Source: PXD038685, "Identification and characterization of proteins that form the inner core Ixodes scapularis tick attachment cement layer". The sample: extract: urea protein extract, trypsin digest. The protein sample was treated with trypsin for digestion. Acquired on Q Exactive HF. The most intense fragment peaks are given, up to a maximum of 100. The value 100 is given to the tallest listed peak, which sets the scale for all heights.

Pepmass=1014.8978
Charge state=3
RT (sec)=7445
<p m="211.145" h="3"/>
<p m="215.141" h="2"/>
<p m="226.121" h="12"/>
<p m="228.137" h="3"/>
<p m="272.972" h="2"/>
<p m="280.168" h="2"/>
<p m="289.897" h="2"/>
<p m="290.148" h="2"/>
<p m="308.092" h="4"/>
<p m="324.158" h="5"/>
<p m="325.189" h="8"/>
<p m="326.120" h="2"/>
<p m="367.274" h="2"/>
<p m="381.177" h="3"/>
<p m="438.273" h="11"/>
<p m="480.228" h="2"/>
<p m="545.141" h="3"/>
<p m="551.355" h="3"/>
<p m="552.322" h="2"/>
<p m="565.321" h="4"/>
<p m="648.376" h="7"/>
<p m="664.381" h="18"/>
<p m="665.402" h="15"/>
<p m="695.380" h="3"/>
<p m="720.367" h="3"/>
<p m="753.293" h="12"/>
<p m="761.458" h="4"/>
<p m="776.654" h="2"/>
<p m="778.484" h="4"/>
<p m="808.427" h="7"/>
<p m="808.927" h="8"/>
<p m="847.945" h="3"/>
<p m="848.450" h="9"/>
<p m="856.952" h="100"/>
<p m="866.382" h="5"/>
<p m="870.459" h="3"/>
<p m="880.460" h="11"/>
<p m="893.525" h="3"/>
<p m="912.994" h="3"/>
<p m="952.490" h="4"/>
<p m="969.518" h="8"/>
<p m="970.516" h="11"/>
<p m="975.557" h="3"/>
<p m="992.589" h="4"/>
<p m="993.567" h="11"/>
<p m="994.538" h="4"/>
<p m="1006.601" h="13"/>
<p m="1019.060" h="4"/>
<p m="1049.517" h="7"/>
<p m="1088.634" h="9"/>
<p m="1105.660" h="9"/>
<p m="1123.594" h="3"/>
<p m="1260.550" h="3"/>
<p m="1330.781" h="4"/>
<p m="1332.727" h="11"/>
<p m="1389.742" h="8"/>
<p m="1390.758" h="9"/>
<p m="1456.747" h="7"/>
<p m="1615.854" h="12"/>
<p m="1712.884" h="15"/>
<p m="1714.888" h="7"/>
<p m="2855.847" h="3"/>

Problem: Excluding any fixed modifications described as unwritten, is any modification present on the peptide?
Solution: No reportable modification.

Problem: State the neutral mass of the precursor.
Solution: A neutral mass of 3041.672 Da follows from (m/z − 1.00728) × 3.

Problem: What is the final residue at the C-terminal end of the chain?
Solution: Arginine, written R.

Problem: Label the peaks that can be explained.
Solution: 290.148 y2; 565.321 y4; 664.381 y5; 880.460 y7; 1332.727 y11; 1389.742 y12; 695.380 y12++; 1615.854 y14; 808.427 y14++; 1712.884 y15; 856.952 y15++; 969.518 y17++; 211.145 b2; 438.273 b4; 551.355 b5; 665.402 b6; 778.484 b7; 1006.601 b9; 1105.660 b10; 1330.781 b12; 847.945 y15-H2O++; 848.450 y15-NH3++; 648.376 b6-NH3; 761.458 b7-NH3; 1088.634 b10-NH3; 215.141 internal IT; 226.121 internal PQ; 228.137 internal LN; 324.158 internal PPE; 325.189 internal PLN; 381.177 internal PPEG; 808.927 y14++ isotope

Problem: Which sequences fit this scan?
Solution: LPLNINILDVPQPPEGPLEITDVFKDR
Match probability: 0.98